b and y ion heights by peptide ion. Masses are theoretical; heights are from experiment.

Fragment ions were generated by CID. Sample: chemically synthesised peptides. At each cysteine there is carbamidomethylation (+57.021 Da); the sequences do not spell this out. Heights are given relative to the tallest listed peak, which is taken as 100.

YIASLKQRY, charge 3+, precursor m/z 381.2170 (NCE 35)
182.081 4 y1
277.155 11 b2
297.672 1 y4++
338.182 1 y2
338.705 1 b6++
348.192 1 b3
354.214 1 y5++
397.730 3 y6++
402.734 1 b7++
433.248 100 y7++
435.224 1 b4
466.241 2 y3
480.785 3 b8++
489.790 19 y8++
548.308 1 b5
594.336 1 y4
676.403 1 b6
707.420 1 y5
794.452 1 y6

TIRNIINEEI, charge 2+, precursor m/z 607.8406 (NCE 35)
215.139 2 b2
261.145 9 y2
299.687 2 b5++
356.229 2 b6++
371.240 6 b3
390.187 7 y3
413.251 3 b7++
477.772 17 b8++
485.283 16 b4
504.230 24 y4
542.293 94 b9++
598.367 100 b5
617.314 4 y5
711.451 58 b6
730.398 1 y6
825.494 24 b7
844.441 5 y7
954.537 33 b8
1000.542 7 y8
1083.579 15 b9
1113.626 1 y9

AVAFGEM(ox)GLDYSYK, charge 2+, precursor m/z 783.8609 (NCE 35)
242.150 12 b3
310.176 4 y2
389.218 5 b4
397.208 18 y3
446.240 2 b5
560.271 20 y4
561.245 7 y9++
575.282 6 b6
589.755 15 y10++
663.290 99 y11++
675.298 28 y5
698.808 100 y12++
722.318 11 b7
748.342 3 y13++
788.383 1 y6
845.404 28 y7
892.423 14 b9
992.439 21 y8
1007.450 14 b10
1121.482 11 y9
1170.514 14 b11
1178.503 52 y10
1257.546 5 b12
1325.572 87 y11
1396.609 7 y12
1420.609 8 b13

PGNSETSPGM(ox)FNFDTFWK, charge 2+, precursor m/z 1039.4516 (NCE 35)
333.192 4 y2
356.156 4 b4
480.261 14 y3
485.199 11 b5
581.308 25 y4
586.247 8 b6
626.279 1 y9++
673.279 16 b7
696.335 8 y5
703.316 5 y11++
746.832 5 y12++
770.332 3 b8
797.356 2 y13++
827.353 2 b9
843.404 17 y6
861.877 1 y14++
905.393 4 y15++
957.446 17 y7
974.388 5 b10
1104.515 20 y8
1121.457 4 b11
1235.500 4 b12
1251.550 3 y9
1308.572 9 y10
1382.568 5 b13
1405.625 100 y11
1492.657 31 y12
1497.595 21 b14
1593.704 19 y13
1598.643 34 b15
1722.747 4 y14
1745.711 3 b16
1809.779 2 y15
1931.791 3 b17

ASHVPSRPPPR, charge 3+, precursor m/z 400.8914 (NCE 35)
159.076 5 b2
175.119 3 y1
185.116 2 y3++
198.106 1 b4++
233.642 5 y4++
272.172 2 y2
290.148 1 b6++
296.135 40 b3
311.693 2 y5++
355.209 3 y6++
368.198 35 b7++
369.224 4 y3
395.204 81 b4
403.735 29 y7++
416.725 1 b8++
453.269 100 y8++
466.277 53 y4
492.257 1 b5
513.778 1 b10++
521.799 58 y9++
565.315 15 y10++
579.289 1 b6
622.378 1 y5
709.410 1 y6
735.390 1 b7
806.463 1 y7

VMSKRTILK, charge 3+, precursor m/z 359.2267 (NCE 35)
147.113 3 y1
187.144 1 y3++
231.116 6 b2
237.668 1 y4++
260.197 1 y2
301.676 1 b5++
315.719 1 y5++
318.148 1 b3
352.200 1 b6++
373.281 1 y3
379.766 2 y6++
408.742 1 b7++
423.282 100 y7++
446.243 1 b4
465.284 6 b8++
474.329 10 y4
488.802 78 y8++
602.344 1 b5
630.430 1 y5
703.392 1 b6
758.525 1 y6
816.476 1 b7
845.557 1 y7

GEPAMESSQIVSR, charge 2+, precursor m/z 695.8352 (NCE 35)
262.151 4 y2
284.124 1 b3
355.161 1 b4
361.219 4 y3
453.238 1 y8++
474.303 4 y4
486.202 4 b5
518.758 1 y9++
554.277 1 y10++
602.803 100 y11++
615.244 5 b6
689.394 3 y6
702.276 1 b7
776.426 8 y7
789.308 1 b8
905.469 9 y8
917.367 3 b9
1030.451 4 b10
1036.509 4 y9
1107.546 1 y10
1129.519 8 b11
1204.599 2 y11
1216.551 2 b12

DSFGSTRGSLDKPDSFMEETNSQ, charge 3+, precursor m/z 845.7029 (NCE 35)
348.151 3 y3
350.135 1 b3
376.172 1 b7++
407.156 1 b4
448.199 1 b9++
449.199 7 y4
494.188 2 b5
504.741 1 b10++
562.254 3 b11++
578.242 8 y5
595.236 2 b6
626.302 12 b12++
674.828 3 b13++
706.804 5 y12++
707.284 13 y6
732.342 23 b14++
751.337 7 b7
764.317 4 y13++
775.858 13 b15++
808.358 11 b8
838.325 2 y7
864.375 5 y15++
892.886 5 y16++
895.390 9 b9
914.912 42 b17++
979.433 65 b18++
985.393 5 y8
1008.474 12 b10
1021.460 4 y18++
1043.955 77 b19++
1064.976 6 y19++
1072.425 6 y9
1093.487 20 y20++
1094.479 64 b20++
1123.501 28 b11
1151.500 97 b21++
1167.021 6 y21++
1187.452 17 y10
1195.016 100 b22++
1210.537 1 y22++
1251.596 3 b12
1284.505 7 y11
1348.649 1 b13
1412.600 1 y12
1463.676 1 b14
1527.627 1 y13
1550.708 1 b15
1697.777 1 b16